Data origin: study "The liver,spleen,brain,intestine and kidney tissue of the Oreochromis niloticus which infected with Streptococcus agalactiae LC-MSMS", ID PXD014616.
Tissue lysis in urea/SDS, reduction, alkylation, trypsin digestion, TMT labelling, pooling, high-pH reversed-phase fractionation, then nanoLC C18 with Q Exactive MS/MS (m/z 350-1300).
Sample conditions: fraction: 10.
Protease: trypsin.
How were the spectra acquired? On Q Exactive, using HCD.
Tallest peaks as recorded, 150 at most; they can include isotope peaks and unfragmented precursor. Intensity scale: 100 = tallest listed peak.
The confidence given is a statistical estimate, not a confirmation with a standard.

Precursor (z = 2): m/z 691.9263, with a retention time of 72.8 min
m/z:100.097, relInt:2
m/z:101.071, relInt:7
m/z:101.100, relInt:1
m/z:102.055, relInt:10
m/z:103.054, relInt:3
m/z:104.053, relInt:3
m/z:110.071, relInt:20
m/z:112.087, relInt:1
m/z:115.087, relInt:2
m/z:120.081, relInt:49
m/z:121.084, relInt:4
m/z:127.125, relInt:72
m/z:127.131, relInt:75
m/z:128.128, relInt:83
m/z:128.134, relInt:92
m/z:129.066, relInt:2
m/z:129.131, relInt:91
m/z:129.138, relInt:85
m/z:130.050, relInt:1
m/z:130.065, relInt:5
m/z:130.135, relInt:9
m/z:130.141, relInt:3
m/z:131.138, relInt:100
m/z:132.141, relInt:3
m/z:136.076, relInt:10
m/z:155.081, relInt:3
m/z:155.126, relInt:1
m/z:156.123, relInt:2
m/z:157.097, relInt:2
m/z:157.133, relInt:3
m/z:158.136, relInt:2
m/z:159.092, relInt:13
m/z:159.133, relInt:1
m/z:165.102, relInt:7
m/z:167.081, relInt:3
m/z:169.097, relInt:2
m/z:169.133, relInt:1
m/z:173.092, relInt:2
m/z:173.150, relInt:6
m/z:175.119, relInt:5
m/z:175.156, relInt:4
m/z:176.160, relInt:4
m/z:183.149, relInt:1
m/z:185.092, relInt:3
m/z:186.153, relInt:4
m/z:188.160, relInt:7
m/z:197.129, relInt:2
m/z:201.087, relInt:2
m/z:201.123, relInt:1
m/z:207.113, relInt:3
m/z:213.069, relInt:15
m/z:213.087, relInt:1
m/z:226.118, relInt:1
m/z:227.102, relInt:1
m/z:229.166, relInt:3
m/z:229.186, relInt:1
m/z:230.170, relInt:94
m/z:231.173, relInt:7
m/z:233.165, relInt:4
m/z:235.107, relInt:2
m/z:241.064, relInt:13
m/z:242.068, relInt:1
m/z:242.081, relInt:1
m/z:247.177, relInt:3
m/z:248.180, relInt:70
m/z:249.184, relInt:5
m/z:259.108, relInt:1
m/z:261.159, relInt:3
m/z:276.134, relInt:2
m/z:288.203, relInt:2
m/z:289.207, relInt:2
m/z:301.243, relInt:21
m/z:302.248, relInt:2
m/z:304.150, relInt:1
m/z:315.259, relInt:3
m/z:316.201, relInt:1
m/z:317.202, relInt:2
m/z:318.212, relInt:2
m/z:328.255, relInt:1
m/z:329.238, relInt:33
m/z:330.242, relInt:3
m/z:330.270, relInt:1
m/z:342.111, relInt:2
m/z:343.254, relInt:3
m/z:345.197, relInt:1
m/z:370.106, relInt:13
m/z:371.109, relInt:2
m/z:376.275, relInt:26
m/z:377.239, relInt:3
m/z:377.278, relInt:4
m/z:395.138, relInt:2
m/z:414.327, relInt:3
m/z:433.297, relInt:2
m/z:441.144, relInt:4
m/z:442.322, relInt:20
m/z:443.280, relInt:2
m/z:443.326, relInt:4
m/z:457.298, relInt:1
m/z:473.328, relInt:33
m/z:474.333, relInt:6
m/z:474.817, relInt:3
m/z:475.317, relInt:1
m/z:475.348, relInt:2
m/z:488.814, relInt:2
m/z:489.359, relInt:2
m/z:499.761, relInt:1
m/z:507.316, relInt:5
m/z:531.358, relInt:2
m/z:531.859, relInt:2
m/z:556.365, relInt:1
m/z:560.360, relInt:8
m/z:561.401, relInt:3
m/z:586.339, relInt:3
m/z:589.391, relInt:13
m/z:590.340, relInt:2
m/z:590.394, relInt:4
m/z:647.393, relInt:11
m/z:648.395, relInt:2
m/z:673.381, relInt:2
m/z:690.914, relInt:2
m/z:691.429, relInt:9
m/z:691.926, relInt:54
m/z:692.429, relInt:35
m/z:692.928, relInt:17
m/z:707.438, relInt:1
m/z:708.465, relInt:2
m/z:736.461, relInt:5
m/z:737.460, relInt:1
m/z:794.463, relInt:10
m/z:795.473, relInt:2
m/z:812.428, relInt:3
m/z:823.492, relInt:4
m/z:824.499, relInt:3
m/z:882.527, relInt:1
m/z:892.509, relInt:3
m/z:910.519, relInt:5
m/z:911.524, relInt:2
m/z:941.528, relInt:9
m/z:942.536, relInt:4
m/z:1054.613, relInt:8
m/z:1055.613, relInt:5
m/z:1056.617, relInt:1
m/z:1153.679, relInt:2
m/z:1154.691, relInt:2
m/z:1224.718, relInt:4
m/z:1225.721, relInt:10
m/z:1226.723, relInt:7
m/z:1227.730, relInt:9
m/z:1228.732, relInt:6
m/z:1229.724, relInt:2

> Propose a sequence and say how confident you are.
[+229.1629]-VLFFSSPK[+229.1629] - 99%

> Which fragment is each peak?
120.081	F immonium
121.084	F immonium isotope
127.125	reporter
127.131	reporter
128.128	reporter
128.134	reporter
129.131	reporter
129.138	reporter
130.135	reporter
130.141	reporter
131.138	reporter
132.141	reporter isotope
230.170	whole tag
231.173	whole tag isotope
301.243	a1
302.248	a1 isotope
329.238	b1
330.242	b1 isotope
376.275	y1
377.278	y1 isotope
414.327	a2
442.322	b2
443.326	b2 isotope
473.328	y2
474.333	y2 isotope
560.360	y3
561.401	a3
589.391	b3
590.394	b3 isotope
647.393	y4
648.395	y4 isotope
691.926	precursor++
692.429	precursor++ isotope
692.928	precursor++ 2nd isotope
708.465	a4
736.461	b4
737.460	b4 isotope
794.463	y5
795.473	y5 isotope
823.492	b5
824.499	b5 isotope
882.527	a6
892.509	b6-H2O
910.519	b6
911.524	b6 isotope
941.528	y6
942.536	y6 isotope
1054.613	y7
1055.613	y7 isotope
1056.617	y7 2nd isotope

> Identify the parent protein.
26S proteasome non-ATPase regulatory subunit 8 (PSMD8, I3J8C4), residues 198 to 205.

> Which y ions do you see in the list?
y1, y2, y3, y4, y5, y6 and y7.

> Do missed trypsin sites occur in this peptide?
None were missed.

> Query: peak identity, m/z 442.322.
At m/z 442.322 the ion is b2, which denotes the first 2 residues (VL), charge 1+.